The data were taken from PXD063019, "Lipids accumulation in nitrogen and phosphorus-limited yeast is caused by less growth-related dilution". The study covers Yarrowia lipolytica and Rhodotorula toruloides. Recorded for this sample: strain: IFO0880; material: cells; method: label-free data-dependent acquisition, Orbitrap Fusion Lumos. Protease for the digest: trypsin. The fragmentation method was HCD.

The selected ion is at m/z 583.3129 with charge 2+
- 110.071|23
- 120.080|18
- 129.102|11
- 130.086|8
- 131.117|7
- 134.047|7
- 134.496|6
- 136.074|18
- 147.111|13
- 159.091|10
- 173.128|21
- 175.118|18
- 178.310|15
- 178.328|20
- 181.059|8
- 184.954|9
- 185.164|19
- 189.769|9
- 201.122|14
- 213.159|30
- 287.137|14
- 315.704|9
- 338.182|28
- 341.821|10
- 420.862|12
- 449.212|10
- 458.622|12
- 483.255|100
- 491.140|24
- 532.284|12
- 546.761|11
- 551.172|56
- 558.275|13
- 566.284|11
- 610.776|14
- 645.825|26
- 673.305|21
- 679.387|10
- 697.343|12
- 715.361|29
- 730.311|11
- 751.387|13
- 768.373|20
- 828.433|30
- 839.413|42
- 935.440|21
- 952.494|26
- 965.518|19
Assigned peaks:
147.111,y1
715.361,y7
828.433,y8
965.518,y9
483.255,y9++
201.122,b2
338.182,b3
566.284,b5
679.387,b6
129.102,y1-H2O
130.086,y1-NH3
697.343,y7-H2O
173.128,a2
110.071,imm(H)
Suggested sequence: TVHLDLGPEGK
Confidence in the match: near certain, 99%
Modified residues: none; Elemental formula: C51H84N14O17; Bonds covered: 6 of 10; Observed mass: 1164.611 Da; Order not fixed by the main ion series: T1-V2, G7-G10